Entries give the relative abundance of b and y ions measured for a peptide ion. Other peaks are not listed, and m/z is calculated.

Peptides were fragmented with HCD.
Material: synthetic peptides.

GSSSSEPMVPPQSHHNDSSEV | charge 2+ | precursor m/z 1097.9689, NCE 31
```
319.125 | 14 b4+
535.199 | 34 b6+
632.252 | 14 b7+
650.263 | 12 y6+
667.292 | 108 y12++
763.293 | 50 b8+
787.322 | 82 y7+
830.873 | 58 y15++
862.361 | 134 b9+
924.381 | 45 y8+
1011.413 | 45 y9+
1139.471 | 24 y10+
1236.524 | 96 y11+
1333.577 | 999 y12+
1432.645 | 50 y13+
1660.738 | 113 y15+
```

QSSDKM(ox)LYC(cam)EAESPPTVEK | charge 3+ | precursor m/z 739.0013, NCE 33
```
147.113 | 100 y1+
216.098 | 58 b2+
276.155 | 65 y2+
335.692 | 105 y6++
375.224 | 80 y3+
418.157 | 22 b4+
476.271 | 14 y4+
485.221 | 17 b8++
546.252 | 14 b5+
565.236 | 14 b9++
573.324 | 213 y5+
629.758 | 13 b10++
670.377 | 999 y6+
757.409 | 490 y7+
806.371 | 57 b7+
886.452 | 270 y8+
957.489 | 295 y9+
969.435 | 49 b8+
970.424 | 17 b17++
1086.531 | 152 y10+
1246.562 | 114 y11+
```

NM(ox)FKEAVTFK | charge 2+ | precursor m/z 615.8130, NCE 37
```
147.113 | 999 y1+
262.086 | 924 b2+
294.181 | 826 y2+
369.168 | 25 b6++
395.229 | 674 y3+
409.154 | 162 b3+
411.740 | 127 y7++
469.226 | 14 b8++
485.274 | 138 y8++
494.297 | 198 y4+
537.249 | 39 b4+
558.792 | 133 y9++
565.334 | 362 y5+
666.292 | 81 b5+
694.377 | 680 y6+
737.329 | 136 b6+
822.472 | 492 y7+
836.397 | 67 b7+
937.445 | 33 b8+
969.540 | 373 y8+
```

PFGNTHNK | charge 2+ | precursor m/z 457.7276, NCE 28
```
147.113 | 883 y1+
245.128 | 269 b2+
261.156 | 170 y2+
384.675 | 92 b7++
398.215 | 73 y3+
409.201 | 145 y7++
654.299 | 123 b6+
670.327 | 999 y6+
817.395 | 923 y7+
```

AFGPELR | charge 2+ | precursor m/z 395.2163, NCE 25
```
175.119 | 22 y1+
219.113 | 146 b2+
257.653 | 129 y4++
276.134 | 33 b3+
286.164 | 84 y5++
288.203 | 74 y2+
359.698 | 73 y6++
417.246 | 35 y3+
502.230 | 1 b5+
514.298 | 148 y4+
571.320 | 999 y5+
718.388 | 40 y6+
```

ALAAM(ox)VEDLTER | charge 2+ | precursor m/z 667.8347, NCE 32
```
175.119 | 178 y1+
185.128 | 880 b2+
256.166 | 700 b3+
304.162 | 90 y2+
327.203 | 170 b4+
405.209 | 197 y3+
474.238 | 71 b5+
504.737 | 146 y8++
518.293 | 396 y4+
540.255 | 81 y9++
573.307 | 31 b6+
575.774 | 35 y10++
632.316 | 22 y11++
633.320 | 406 y5+
762.363 | 985 y6+
817.376 | 11 b8+
861.431 | 999 y7+
1008.467 | 377 y8+
1079.504 | 313 y9+
1150.541 | 273 y10+
```

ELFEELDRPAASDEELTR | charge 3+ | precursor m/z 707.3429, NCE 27
```
175.119 | 35 y1+
243.134 | 353 b2+
276.167 | 24 y2+
381.685 | 10 y6++
389.251 | 51 y3+
390.202 | 51 b3+
425.201 | 13 y7++
460.720 | 7 y8++
516.753 | 8 b8++
518.293 | 66 y4+
544.765 | 77 y10++
565.280 | 4 b9++
600.798 | 5 b10++
622.815 | 246 y11++
636.317 | 4 b11++
647.336 | 113 y5+
680.329 | 442 y12++
736.871 | 699 y13++
761.372 | 4 b6+
762.363 | 67 y6+
801.392 | 997 y14++
849.395 | 111 y7+
865.913 | 801 y15++
876.399 | 4 b7+
920.432 | 61 y8+
922.931 | 5 b16++
939.447 | 999 y16++
991.469 | 21 y9+
995.989 | 20 y17++
1032.500 | 21 b8+
1088.522 | 72 y10+
```

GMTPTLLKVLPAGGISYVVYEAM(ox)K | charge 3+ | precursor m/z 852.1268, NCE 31
```
147.113 | 136 y1+
189.069 | 412 b2+
290.117 | 336 b3+
294.148 | 178 y2+
365.185 | 319 y3+
494.228 | 363 y4+
601.301 | 94 b6+
640.376 | 77 b13++
657.291 | 778 y5+
668.886 | 200 b14++
714.385 | 133 b7+
750.874 | 321 y14++
756.360 | 999 y6+
768.945 | 97 b16++
842.480 | 70 b8+
855.428 | 736 y7+
941.549 | 278 b9+
977.540 | 62 y18++
1018.491 | 389 y8+
1054.633 | 562 b10+
1105.523 | 811 y9+
1133.132 | 124 y21++
1222.723 | 62 b12+
1332.650 | 80 y12+
1336.766 | 299 b14+
1403.688 | 57 y13+
1449.850 | 77 b15+
1500.740 | 355 y14+
```

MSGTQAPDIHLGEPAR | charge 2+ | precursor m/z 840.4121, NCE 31
```
175.119 | 54 y1+
219.080 | 43 b2+
343.209 | 219 y3+
377.149 | 56 b4+
446.754 | 14 y8++
505.208 | 66 b5+
529.273 | 222 y5+
552.793 | 125 y10++
576.245 | 115 b6+
588.312 | 65 y11++
642.357 | 117 y6+
652.341 | 37 y12++
702.865 | 65 y13++
731.376 | 121 y14++
774.892 | 73 y15++
779.416 | 220 y7+
788.324 | 19 b8+
892.500 | 169 y8+
901.408 | 15 b9+
1007.527 | 42 y9+
1038.467 | 52 b10+
1104.580 | 999 y10+
1151.551 | 57 b11+
1175.617 | 283 y11+
1208.573 | 12 b12+
1303.675 | 88 y12+
1337.615 | 74 b13+
```

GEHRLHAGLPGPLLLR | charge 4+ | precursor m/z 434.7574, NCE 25
```
175.119 | 42 y1+
201.147 | 12 y3++
288.203 | 100 y2+
306.216 | 235 y5++
356.861 | 3 b10+++
365.691 | 11 b6++
375.869 | 11 b11+++
383.253 | 28 y7++
401.209 | 14 b7++
401.287 | 365 y3+
408.220 | 5 b12+++
429.720 | 92 b8++
480.231 | 5 b4+
486.262 | 416 b9++
514.371 | 236 y4+
534.789 | 21 b10++
563.299 | 999 b11++
593.315 | 4 b5+
611.424 | 82 y5+
611.826 | 7 b12++
668.368 | 32 b13++
668.445 | 38 y6+
730.374 | 11 b6+
765.498 | 5 y7+
801.411 | 5 b7+
858.433 | 5 b8+
971.517 | 18 b9+
```

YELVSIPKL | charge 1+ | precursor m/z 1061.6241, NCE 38
```
260.197 | 185 y2+
293.113 | 999 b2+
357.250 | 280 y3+
406.197 | 347 b3+
470.334 | 24 y4+
505.266 | 22 b4+
557.366 | 18 y5+
592.298 | 21 b5+
```

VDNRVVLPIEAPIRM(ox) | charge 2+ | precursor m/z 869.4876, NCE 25
```
166.053 | 10 y1+
485.247 | 22 b4+
584.315 | 8 b5+
603.328 | 77 y5+
683.383 | 11 b6+
762.440 | 999 y13++
786.965 | 57 b14++
796.468 | 35 b7+
942.508 | 34 y8+
1055.592 | 16 y9+
1135.647 | 68 b10+
1154.660 | 9 y10+
1206.684 | 13 b11+
1253.729 | 9 y11+
```

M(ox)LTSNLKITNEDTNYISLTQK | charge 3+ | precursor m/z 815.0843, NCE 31
```
147.113 | 218 y1+
261.127 | 999 b2+
275.171 | 263 y2+
362.174 | 272 b3+
376.219 | 535 y3+
489.303 | 159 y4+
576.335 | 890 y5+
676.333 | 191 b6+
688.840 | 106 b12++
689.419 | 526 y6+
804.428 | 98 b7+
852.483 | 280 y7+
917.512 | 112 b8+
966.525 | 246 y8+
1041.539 | 122 y18++
1067.573 | 290 y9+
1092.063 | 146 y19++
1182.600 | 244 y10+
1526.733 | 144 y13+
```

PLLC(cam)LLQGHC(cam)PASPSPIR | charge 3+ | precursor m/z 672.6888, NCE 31
```
175.119 | 116 y1+
211.144 | 518 b2+
324.228 | 96 b3+
484.259 | 107 b4+
492.750 | 26 y9++
516.787 | 86 b9++
561.280 | 24 y10++
569.341 | 280 y5+
589.790 | 24 y11++
596.802 | 97 b10++
653.820 | 38 y12++
656.373 | 184 y6+
710.362 | 181 y13++
727.410 | 39 y7+
766.904 | 79 y14++
824.462 | 999 y8+
846.919 | 343 y15++
903.461 | 385 y16++
960.003 | 93 y17++
984.493 | 271 y9+
1121.552 | 76 y10+
1178.573 | 136 y11+
1306.632 | 45 y12+
```